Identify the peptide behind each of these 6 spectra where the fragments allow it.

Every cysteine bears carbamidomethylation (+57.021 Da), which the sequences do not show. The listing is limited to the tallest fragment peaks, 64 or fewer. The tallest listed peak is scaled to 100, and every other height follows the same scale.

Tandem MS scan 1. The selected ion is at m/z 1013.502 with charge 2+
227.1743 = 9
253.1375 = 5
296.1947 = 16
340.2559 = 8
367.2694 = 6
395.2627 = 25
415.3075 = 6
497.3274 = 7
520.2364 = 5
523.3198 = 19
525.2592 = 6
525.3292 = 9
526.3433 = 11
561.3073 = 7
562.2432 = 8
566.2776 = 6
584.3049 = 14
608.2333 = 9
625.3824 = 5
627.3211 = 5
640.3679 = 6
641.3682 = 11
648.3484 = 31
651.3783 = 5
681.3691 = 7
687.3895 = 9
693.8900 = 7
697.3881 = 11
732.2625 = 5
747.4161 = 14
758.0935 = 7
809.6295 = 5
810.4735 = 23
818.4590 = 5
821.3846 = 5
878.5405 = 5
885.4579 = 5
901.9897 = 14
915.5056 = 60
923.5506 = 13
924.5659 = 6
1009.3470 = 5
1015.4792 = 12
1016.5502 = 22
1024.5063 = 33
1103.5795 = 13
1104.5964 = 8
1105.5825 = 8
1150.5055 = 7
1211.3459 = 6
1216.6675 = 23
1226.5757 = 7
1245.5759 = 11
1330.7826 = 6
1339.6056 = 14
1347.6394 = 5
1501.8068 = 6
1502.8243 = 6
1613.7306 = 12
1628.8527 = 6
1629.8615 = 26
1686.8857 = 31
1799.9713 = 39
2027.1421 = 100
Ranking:
1. [Delta:H(2)C(2)]-VGLVQYNSDPTDEFFLR (confidence 40%)
2. another sequence or form (confidence 60%)
Identified fragments:
227.1743 = 9 = unassigned
253.1375 = 5 = unassigned
296.1947 = 16 = b3
340.2559 = 8 = unassigned
367.2694 = 6 = a4
395.2627 = 25 = b4
415.3075 = 6 = unassigned
497.3274 = 7 = unassigned
520.2364 = 5 = unassigned
523.3198 = 19 = b5
525.2592 = 6 = unassigned
525.3292 = 9 = unassigned
526.3433 = 11 = unassigned
561.3073 = 7 = unassigned
562.2432 = 8 = unassigned
566.2776 = 6 = unassigned
584.3049 = 14 = unassigned
608.2333 = 9 = unassigned
625.3824 = 5 = unassigned
627.3211 = 5 = unassigned
640.3679 = 6 = unassigned
641.3682 = 11 = unassigned
648.3484 = 31 = unassigned
651.3783 = 5 = unassigned
681.3691 = 7 = unassigned
687.3895 = 9 = unassigned
693.8900 = 7 = unassigned
697.3881 = 11 = unassigned
732.2625 = 5 = unassigned
747.4161 = 14 = unassigned
758.0935 = 7 = unassigned
809.6295 = 5 = unassigned
810.4735 = 23 = unassigned
818.4590 = 5 = unassigned
821.3846 = 5 = unassigned
878.5405 = 5 = unassigned
885.4579 = 5 = unassigned
901.9897 = 14 = unassigned
915.5056 = 60 = unassigned
923.5506 = 13 = unassigned
924.5659 = 6 = unassigned
1009.3470 = 5 = unassigned
1015.4792 = 12 = unassigned
1016.5502 = 22 = unassigned
1024.5063 = 33 = y8
1103.5795 = 13 = unassigned
1104.5964 = 8 = unassigned
1105.5825 = 8 = unassigned
1150.5055 = 7 = unassigned
1211.3459 = 6 = unassigned
1216.6675 = 23 = unassigned
1226.5757 = 7 = unassigned
1245.5759 = 11 = unassigned
1330.7826 = 6 = unassigned
1339.6056 = 14 = unassigned
1347.6394 = 5 = unassigned
1501.8068 = 6 = unassigned
1502.8243 = 6 = unassigned
1613.7306 = 12 = unassigned
1628.8527 = 6 = unassigned
1629.8615 = 26 = unassigned
1686.8857 = 31 = unassigned
1799.9713 = 39 = unassigned
2027.1421 = 100 = unassigned

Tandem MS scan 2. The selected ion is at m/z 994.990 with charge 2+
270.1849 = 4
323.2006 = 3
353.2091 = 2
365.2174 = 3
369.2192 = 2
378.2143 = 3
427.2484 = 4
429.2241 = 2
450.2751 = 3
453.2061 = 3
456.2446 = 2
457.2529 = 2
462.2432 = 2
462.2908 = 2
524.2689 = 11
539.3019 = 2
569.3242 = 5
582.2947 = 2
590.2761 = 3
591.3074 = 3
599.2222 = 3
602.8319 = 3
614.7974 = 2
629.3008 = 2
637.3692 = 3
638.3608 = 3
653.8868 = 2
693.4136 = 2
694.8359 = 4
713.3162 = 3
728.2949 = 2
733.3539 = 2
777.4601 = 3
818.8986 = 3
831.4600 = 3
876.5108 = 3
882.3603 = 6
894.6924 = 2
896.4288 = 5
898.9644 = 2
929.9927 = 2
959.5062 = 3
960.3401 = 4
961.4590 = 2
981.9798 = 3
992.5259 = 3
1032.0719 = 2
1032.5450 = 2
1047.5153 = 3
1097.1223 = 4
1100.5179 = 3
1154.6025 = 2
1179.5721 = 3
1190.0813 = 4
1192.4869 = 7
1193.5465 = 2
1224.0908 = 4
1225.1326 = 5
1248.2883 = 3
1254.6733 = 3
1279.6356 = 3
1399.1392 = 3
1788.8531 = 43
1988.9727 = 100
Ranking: not identified

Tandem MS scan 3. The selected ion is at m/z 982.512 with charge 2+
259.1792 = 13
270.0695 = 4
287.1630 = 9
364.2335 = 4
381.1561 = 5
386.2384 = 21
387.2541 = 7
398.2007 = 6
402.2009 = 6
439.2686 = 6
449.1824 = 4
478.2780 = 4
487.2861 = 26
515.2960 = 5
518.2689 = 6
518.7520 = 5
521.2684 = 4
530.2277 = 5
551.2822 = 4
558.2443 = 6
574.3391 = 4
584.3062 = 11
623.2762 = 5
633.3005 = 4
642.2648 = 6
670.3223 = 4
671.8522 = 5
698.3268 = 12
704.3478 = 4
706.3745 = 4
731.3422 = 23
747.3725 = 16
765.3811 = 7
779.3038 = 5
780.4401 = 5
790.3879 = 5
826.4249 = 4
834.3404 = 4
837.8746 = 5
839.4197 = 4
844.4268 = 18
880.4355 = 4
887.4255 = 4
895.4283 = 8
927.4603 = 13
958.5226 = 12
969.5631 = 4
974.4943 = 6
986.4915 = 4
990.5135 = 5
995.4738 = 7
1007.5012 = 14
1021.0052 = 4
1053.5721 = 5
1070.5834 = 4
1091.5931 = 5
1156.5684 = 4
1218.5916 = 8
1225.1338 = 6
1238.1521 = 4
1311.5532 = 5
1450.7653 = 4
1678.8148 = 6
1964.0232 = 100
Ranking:
1. [Delta:H(2)C(2)]-IFVESYELILHEGNFK (confidence 90%)
Bond coverage: 8 of 15
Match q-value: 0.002
Order taken from the database: I1-F2, S5-Y6, H11-K16
Identified fragments:
259.1792 = 13 = a2
270.0695 = 4 = unassigned
287.1630 = 9 = unassigned
364.2335 = 4 = internal ILH
381.1561 = 5 = unassigned
386.2384 = 21 = b3
387.2541 = 7 = unassigned
398.2007 = 6 = unassigned
402.2009 = 6 = unassigned
439.2686 = 6 = unassigned
449.1824 = 4 = unassigned
478.2780 = 4 = unassigned
487.2861 = 26 = a4
515.2960 = 5 = b4
518.2689 = 6 = unassigned
518.7520 = 5 = unassigned
521.2684 = 4 = unassigned
530.2277 = 5 = unassigned
551.2822 = 4 = unassigned
558.2443 = 6 = unassigned
574.3391 = 4 = unassigned
584.3062 = 11 = b5-H2O
623.2762 = 5 = unassigned
633.3005 = 4 = unassigned
642.2648 = 6 = unassigned
670.3223 = 4 = unassigned
671.8522 = 5 = unassigned
698.3268 = 12 = unassigned
704.3478 = 4 = unassigned
706.3745 = 4 = unassigned
731.3422 = 23 = y6
747.3725 = 16 = b6-H2O
765.3811 = 7 = b6
779.3038 = 5 = unassigned
780.4401 = 5 = unassigned
790.3879 = 5 = unassigned
826.4249 = 4 = y7-H2O
834.3404 = 4 = unassigned
837.8746 = 5 = unassigned
839.4197 = 4 = y14^2
844.4268 = 18 = y7
880.4355 = 4 = unassigned
887.4255 = 4 = unassigned
895.4283 = 8 = unassigned
927.4603 = 13 = unassigned
958.5226 = 12 = unassigned
969.5631 = 4 = unassigned
974.4943 = 6 = unassigned
986.4915 = 4 = unassigned
990.5135 = 5 = unassigned
995.4738 = 7 = unassigned
1007.5012 = 14 = b8
1021.0052 = 4 = unassigned
1053.5721 = 5 = y9-NH3
1070.5834 = 4 = y9
1091.5931 = 5 = unassigned
1156.5684 = 4 = unassigned
1218.5916 = 8 = unassigned
1225.1338 = 6 = unassigned
1238.1521 = 4 = unassigned
1311.5532 = 5 = unassigned
1450.7653 = 4 = unassigned
1678.8148 = 6 = unassigned
1964.0232 = 100 = unassigned

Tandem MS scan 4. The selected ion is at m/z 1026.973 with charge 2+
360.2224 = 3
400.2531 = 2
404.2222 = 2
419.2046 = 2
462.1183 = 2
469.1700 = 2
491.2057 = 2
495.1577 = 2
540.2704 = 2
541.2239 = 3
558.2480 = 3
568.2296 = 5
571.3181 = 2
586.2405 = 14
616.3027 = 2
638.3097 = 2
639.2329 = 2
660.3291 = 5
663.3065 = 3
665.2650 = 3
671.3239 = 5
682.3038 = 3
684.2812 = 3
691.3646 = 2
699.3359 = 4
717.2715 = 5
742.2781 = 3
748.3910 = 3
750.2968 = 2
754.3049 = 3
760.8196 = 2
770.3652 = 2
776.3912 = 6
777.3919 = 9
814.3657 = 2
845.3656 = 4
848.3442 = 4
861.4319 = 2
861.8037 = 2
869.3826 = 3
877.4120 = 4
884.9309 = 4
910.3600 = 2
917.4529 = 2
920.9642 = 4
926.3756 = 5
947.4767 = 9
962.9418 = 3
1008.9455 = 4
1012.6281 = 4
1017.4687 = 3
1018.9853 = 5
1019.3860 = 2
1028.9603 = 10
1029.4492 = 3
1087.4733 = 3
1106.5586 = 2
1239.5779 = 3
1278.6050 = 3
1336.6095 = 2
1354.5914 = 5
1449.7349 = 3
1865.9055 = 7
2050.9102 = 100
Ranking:
1. ENENVIN[Deamidated]EYSSILEDQR (confidence 85%)
2. another sequence or form (confidence 15%)
Molecular formula: C85H133N23O36
Bond coverage: 5 of 16
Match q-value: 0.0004
Order taken from the database: E1-V5, E8-Y9, S10-I12, L13-R17
Identified fragments:
360.2224 = 3 = unassigned
400.2531 = 2 = unassigned
404.2222 = 2 = unassigned
419.2046 = 2 = unassigned
462.1183 = 2 = unassigned
469.1700 = 2 = b4-H2O
491.2057 = 2 = unassigned
495.1577 = 2 = unassigned
540.2704 = 2 = unassigned
541.2239 = 3 = unassigned
558.2480 = 3 = a5
568.2296 = 5 = b5-H2O
571.3181 = 2 = unassigned
586.2405 = 14 = b5
616.3027 = 2 = unassigned
638.3097 = 2 = unassigned
639.2329 = 2 = unassigned
660.3291 = 5 = y5
663.3065 = 3 = unassigned
665.2650 = 3 = unassigned
671.3239 = 5 = unassigned
682.3038 = 3 = b6-NH3
684.2812 = 3 = unassigned
691.3646 = 2 = unassigned
699.3359 = 4 = b6
717.2715 = 5 = unassigned
742.2781 = 3 = unassigned
748.3910 = 3 = unassigned
750.2968 = 2 = unassigned
754.3049 = 3 = unassigned
760.8196 = 2 = unassigned
770.3652 = 2 = unassigned
776.3912 = 6 = unassigned
777.3919 = 9 = unassigned
814.3657 = 2 = b7
845.3656 = 4 = unassigned
848.3442 = 4 = unassigned
861.4319 = 2 = unassigned
861.8037 = 2 = unassigned
869.3826 = 3 = unassigned
877.4120 = 4 = unassigned
884.9309 = 4 = unassigned
910.3600 = 2 = unassigned
917.4529 = 2 = unassigned
920.9642 = 4 = unassigned
926.3756 = 5 = b8-NH3
947.4767 = 9 = y8
962.9418 = 3 = unassigned
1008.9455 = 4 = unassigned
1012.6281 = 4 = unassigned
1017.4687 = 3 = unassigned
1018.9853 = 5 = unassigned
1019.3860 = 2 = unassigned
1028.9603 = 10 = unassigned
1029.4492 = 3 = unassigned
1087.4733 = 3 = unassigned
1106.5586 = 2 = unassigned
1239.5779 = 3 = y10
1278.6050 = 3 = unassigned
1336.6095 = 2 = y11-H2O
1354.5914 = 5 = y11
1449.7349 = 3 = unassigned
1865.9055 = 7 = unassigned
2050.9102 = 100 = unassigned

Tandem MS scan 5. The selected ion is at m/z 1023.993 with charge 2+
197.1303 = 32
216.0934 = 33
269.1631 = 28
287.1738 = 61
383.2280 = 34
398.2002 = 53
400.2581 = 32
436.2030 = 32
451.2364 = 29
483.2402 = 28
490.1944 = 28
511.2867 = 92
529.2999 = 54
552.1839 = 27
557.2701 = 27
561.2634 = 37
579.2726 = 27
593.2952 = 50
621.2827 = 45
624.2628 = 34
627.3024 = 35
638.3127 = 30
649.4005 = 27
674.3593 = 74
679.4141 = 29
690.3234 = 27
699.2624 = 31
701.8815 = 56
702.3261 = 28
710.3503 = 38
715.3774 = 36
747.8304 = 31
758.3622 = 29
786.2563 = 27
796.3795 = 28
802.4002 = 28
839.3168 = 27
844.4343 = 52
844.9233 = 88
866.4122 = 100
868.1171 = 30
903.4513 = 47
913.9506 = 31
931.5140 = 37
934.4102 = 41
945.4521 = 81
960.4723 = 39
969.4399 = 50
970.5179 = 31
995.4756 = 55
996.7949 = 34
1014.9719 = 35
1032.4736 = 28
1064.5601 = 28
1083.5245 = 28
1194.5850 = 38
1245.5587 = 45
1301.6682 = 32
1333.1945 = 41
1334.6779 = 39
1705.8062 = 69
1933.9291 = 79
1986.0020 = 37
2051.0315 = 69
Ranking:
1. TGGVLTYCNLTSWGELM[Oxidation]K selected as M+1 (confidence 60%)
2. another sequence or form (confidence 40%)
Identified fragments:
197.1303 = 32 = unassigned
216.0934 = 33 = unassigned
269.1631 = 28 = unassigned
287.1738 = 61 = unassigned
383.2280 = 34 = unassigned
398.2002 = 53 = unassigned
400.2581 = 32 = unassigned
436.2030 = 32 = unassigned
451.2364 = 29 = unassigned
483.2402 = 28 = unassigned
490.1944 = 28 = unassigned
511.2867 = 92 = b6-H2O
529.2999 = 54 = b6
552.1839 = 27 = unassigned
557.2701 = 27 = unassigned
561.2634 = 37 = unassigned
579.2726 = 27 = unassigned
593.2952 = 50 = y5
621.2827 = 45 = unassigned
624.2628 = 34 = unassigned
627.3024 = 35 = unassigned
638.3127 = 30 = unassigned
649.4005 = 27 = unassigned
674.3593 = 74 = b7-H2O
679.4141 = 29 = unassigned
690.3234 = 27 = unassigned
699.2624 = 31 = unassigned
701.8815 = 56 = unassigned
702.3261 = 28 = unassigned
710.3503 = 38 = unassigned
715.3774 = 36 = y6-CH4SO
747.8304 = 31 = unassigned
758.3622 = 29 = unassigned
786.2563 = 27 = unassigned
796.3795 = 28 = unassigned
802.4002 = 28 = unassigned
839.3168 = 27 = unassigned
844.4343 = 52 = unassigned
844.9233 = 88 = unassigned
866.4122 = 100 = y7
868.1171 = 30 = unassigned
903.4513 = 47 = y8-CH4SO
913.9506 = 31 = unassigned
931.5140 = 37 = unassigned
934.4102 = 41 = unassigned
945.4521 = 81 = unassigned
960.4723 = 39 = unassigned
969.4399 = 50 = unassigned
970.5179 = 31 = unassigned
995.4756 = 55 = unassigned
996.7949 = 34 = unassigned
1014.9719 = 35 = precursor-NH3^2
1032.4736 = 28 = unassigned
1064.5601 = 28 = unassigned
1083.5245 = 28 = unassigned
1194.5850 = 38 = y10
1245.5587 = 45 = unassigned
1301.6682 = 32 = unassigned
1333.1945 = 41 = unassigned
1334.6779 = 39 = unassigned
1705.8062 = 69 = unassigned
1933.9291 = 79 = unassigned
1986.0020 = 37 = unassigned
2051.0315 = 69 = unassigned

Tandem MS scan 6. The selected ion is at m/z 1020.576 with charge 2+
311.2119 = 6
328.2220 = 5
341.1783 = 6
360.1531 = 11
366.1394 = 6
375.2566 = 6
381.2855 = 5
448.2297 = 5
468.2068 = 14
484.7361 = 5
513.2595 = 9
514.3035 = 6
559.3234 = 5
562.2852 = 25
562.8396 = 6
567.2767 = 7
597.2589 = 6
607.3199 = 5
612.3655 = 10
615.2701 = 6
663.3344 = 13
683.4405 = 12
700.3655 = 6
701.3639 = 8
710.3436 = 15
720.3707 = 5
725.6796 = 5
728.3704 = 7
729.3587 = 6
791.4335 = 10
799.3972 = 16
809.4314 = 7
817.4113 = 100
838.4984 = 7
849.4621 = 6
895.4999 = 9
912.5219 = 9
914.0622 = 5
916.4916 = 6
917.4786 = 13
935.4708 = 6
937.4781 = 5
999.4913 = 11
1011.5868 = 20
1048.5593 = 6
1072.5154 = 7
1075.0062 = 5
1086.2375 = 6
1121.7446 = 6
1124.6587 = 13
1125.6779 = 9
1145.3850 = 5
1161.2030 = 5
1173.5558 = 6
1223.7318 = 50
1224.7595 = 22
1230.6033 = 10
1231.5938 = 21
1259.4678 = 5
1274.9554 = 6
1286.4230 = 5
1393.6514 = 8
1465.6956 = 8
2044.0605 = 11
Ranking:
1. KGTVLLADNVIVPGTPDFLA (confidence 90%)
Molecular formula: C94H154N22O28
Bond coverage: 7 of 19
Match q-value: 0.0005
Specificity: one end was not made by the enzyme
Order taken from the database: K1-A7, D8-N9, P13-G14, P16-A20
Identified fragments:
311.2119 = 6 = unassigned
328.2220 = 5 = unassigned
341.1783 = 6 = unassigned
360.1531 = 11 = internal PDF
366.1394 = 6 = unassigned
375.2566 = 6 = unassigned
381.2855 = 5 = unassigned
448.2297 = 5 = unassigned
468.2068 = 14 = internal PGTPD
484.7361 = 5 = unassigned
513.2595 = 9 = unassigned
514.3035 = 6 = unassigned
559.3234 = 5 = unassigned
562.2852 = 25 = y5
562.8396 = 6 = b11^2
567.2767 = 7 = unassigned
597.2589 = 6 = unassigned
607.3199 = 5 = unassigned
612.3655 = 10 = b12^2
615.2701 = 6 = unassigned
663.3344 = 13 = y6
683.4405 = 12 = b7
700.3655 = 6 = unassigned
701.3639 = 8 = unassigned
710.3436 = 15 = unassigned
720.3707 = 5 = unassigned
725.6796 = 5 = unassigned
728.3704 = 7 = unassigned
729.3587 = 6 = unassigned
791.4335 = 10 = unassigned
799.3972 = 16 = y8-H2O
809.4314 = 7 = unassigned
817.4113 = 100 = y8
838.4984 = 7 = unassigned
849.4621 = 6 = unassigned
895.4999 = 9 = b9-NH3
912.5219 = 9 = b9
914.0622 = 5 = unassigned
916.4916 = 6 = y9
917.4786 = 13 = unassigned
935.4708 = 6 = unassigned
937.4781 = 5 = unassigned
999.4913 = 11 = unassigned
1011.5868 = 20 = b10
1048.5593 = 6 = unassigned
1072.5154 = 7 = unassigned
1075.0062 = 5 = unassigned
1086.2375 = 6 = unassigned
1121.7446 = 6 = unassigned
1124.6587 = 13 = b11
1125.6779 = 9 = unassigned
1145.3850 = 5 = unassigned
1161.2030 = 5 = unassigned
1173.5558 = 6 = unassigned
1223.7318 = 50 = b12
1224.7595 = 22 = unassigned
1230.6033 = 10 = unassigned
1231.5938 = 21 = unassigned
1259.4678 = 5 = unassigned
1274.9554 = 6 = unassigned
1286.4230 = 5 = unassigned
1393.6514 = 8 = unassigned
1465.6956 = 8 = unassigned
2044.0605 = 11 = unassigned

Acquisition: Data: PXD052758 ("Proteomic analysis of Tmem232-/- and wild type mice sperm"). Organism(s): Mus musculus. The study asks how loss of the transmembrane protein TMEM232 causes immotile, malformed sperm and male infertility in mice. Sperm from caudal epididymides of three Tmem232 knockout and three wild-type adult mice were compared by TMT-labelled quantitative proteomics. Digestion: trypsin. For these measurements the instrument was timsTOF Pro. The peak lists were processed by MaxQuant, which moves fragments of known charge to their 1+ m/z.